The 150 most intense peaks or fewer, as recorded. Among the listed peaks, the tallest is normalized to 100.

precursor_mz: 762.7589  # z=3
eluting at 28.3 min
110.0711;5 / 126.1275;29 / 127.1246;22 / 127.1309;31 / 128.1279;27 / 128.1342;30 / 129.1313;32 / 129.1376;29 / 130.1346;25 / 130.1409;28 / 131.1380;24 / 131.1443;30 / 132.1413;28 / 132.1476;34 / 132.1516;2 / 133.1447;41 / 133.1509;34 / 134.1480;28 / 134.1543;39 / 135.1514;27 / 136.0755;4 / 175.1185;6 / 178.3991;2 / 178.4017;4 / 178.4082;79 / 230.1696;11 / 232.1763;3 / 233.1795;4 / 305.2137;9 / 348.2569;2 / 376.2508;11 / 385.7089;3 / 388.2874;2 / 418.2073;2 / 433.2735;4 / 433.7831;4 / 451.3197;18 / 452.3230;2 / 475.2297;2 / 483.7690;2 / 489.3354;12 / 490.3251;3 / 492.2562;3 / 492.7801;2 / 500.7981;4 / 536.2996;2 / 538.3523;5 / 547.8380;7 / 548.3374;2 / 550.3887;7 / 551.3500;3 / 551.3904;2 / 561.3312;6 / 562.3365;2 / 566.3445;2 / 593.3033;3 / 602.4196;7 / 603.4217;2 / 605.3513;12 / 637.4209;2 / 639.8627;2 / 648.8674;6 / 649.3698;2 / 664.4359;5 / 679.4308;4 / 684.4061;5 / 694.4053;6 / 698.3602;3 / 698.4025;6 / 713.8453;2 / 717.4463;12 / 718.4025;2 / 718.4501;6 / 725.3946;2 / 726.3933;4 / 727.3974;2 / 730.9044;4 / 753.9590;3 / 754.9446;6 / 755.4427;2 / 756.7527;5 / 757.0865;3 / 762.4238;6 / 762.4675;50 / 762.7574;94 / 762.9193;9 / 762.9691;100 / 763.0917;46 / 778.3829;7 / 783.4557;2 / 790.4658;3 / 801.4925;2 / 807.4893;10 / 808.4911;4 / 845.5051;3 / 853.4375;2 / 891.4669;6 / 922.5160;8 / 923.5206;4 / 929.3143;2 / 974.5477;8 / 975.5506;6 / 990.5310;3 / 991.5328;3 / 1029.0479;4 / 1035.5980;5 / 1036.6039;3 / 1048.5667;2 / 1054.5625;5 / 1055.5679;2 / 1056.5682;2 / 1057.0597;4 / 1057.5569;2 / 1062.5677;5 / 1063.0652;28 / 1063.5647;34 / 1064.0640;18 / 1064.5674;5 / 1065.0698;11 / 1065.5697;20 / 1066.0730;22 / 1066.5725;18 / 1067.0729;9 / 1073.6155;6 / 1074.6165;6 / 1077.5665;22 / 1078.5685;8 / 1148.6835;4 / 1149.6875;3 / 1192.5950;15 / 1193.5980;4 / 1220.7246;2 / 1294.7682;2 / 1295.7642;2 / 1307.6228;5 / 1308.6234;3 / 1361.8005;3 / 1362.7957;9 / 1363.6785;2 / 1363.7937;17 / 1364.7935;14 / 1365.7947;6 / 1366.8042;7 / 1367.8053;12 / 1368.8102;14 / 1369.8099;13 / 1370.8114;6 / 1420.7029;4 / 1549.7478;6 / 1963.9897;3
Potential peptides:
#1 [+304.2071]-K[+304.2071]EIDDSVLGQTGPYR [0.99]
Formula: C88[13C]14H166N22[15N]4O32
Calculated mass: 2285.2513 Da
Error: +1.6 ppm
Explained intensity: 51%
Bond coverage: 12 of 14
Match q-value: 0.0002
Source protein: Mitochondrial import inner membrane translocase subunit TIM44 (TIMM44, O43615)
Species: Homo sapiens
Neutral mass: 2285.255 Da
Order not shown by the fragments: G12-Y14
Fragment ions: 175.1185: y(1), 492.2562: y(4), 593.3033: y(5), 778.3829: y(7), 891.4669: y(8), 990.5310: y(9), 1077.5665: y(10), 1192.5950: y(11), 1307.6228: y(12), 1420.7029: y(13), 1549.7478: y(14), 433.7831: b(2)^2+, 490.3251: b(3)^2+, 547.8380: b(4)^2+, 605.3513: b(5)^2+, 648.8674: b(6)^2+, 698.4025: b(7)^2+, 754.9446: b(8)^2+, 783.4557: b(9)^2+, 418.2073: y(3)-NH3, 475.2297: y(4)-NH3, 639.8627: b(6)-H2O^2+, 756.7527: prec-H2O^3+, 762.7574: prec^3+, 136.0755: Y immonium, 305.2137: whole tag, 126.1275: reporter ion, 127.1246: reporter ion, 127.1309: reporter ion, 128.1279: reporter ion, 128.1342: reporter ion, 129.1313: reporter ion, 129.1376: reporter ion, 130.1346: reporter ion, 130.1409: reporter ion, 131.1380: reporter ion, 131.1443: reporter ion, 132.1413: reporter ion, 132.1476: reporter ion, 132.1516: reporter ion, 133.1447: reporter ion, 133.1509: reporter ion, 134.1480: reporter ion, 134.1543: reporter ion, 135.1514: reporter ion, 548.3374: b(4)^2+ iso1, 649.3698: b(6)^2+ iso1, 755.4427: b(8)^2+ iso1, 757.0865: prec-H2O^3+ iso1, 763.0917: prec^3+ iso1, 991.5328: y(9) iso1, 1078.5685: y(10) iso1, 1193.5980: y(11) iso1, 1308.6234: y(12) iso1
Another precursor seems to contribute: [+304.2071]-ALIDQEVK[+304.2071] (2+), giving 451.3197: y(1), 489.3354: b(2), 550.3887: y(2), 602.4196: b(3), 679.4308: y(3), 717.4463: b(4), 807.4893: y(4), 845.5051: b(5), 922.5160: y(5), 974.5477: b(6), 1035.5980: y(6), 1073.6155: b(7), 1148.6835: y(7)

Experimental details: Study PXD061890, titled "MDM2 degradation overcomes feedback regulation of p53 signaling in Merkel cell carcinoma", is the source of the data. The sample originates from Homo sapiens. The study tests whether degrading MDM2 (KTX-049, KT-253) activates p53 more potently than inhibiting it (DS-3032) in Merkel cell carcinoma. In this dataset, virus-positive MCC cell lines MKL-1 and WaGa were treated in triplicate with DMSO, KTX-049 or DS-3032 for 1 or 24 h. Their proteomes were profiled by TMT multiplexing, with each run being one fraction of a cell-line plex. The proteins had been digested by trypsin. The fragmentation method was HCD, and the measurements were made on Orbitrap Fusion Lumos.